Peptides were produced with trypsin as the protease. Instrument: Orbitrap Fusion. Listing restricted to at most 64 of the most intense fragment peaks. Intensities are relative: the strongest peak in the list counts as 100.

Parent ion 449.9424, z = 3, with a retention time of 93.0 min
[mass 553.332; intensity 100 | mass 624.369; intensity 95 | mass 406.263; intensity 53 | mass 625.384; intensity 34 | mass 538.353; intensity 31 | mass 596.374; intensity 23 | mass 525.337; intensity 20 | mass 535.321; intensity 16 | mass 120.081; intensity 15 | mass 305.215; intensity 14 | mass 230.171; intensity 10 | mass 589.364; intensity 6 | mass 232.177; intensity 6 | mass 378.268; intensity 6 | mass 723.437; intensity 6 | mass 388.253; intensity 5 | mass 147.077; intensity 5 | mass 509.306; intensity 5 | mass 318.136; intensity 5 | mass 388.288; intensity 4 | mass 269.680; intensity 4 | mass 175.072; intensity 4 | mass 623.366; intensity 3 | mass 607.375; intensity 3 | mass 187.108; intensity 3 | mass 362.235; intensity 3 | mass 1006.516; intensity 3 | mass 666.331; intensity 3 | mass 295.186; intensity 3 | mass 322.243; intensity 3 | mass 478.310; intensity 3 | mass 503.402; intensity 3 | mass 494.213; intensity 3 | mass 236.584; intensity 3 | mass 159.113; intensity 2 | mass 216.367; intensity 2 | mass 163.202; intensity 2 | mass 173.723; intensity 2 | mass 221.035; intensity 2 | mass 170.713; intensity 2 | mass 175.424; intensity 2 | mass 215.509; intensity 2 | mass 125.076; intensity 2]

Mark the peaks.
120.081: F immonium
147.077: int(SS-CO)
159.113: int(VS-CO)
175.072: int(SS)
187.108: int(VS)
269.680: y2++
305.215: whole tag
378.268: a1
406.263: b1
525.337: a2
535.321: b2-H2O
538.353: y2
553.332: b2
596.374: a3
607.375: y3-H2O
624.369: b3
625.384: y3
723.437: b4

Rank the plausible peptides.
(tmtpro)-TFAVSSK(tmtpro) [good, 95%]

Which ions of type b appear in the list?
b1, b2, b3 and b4.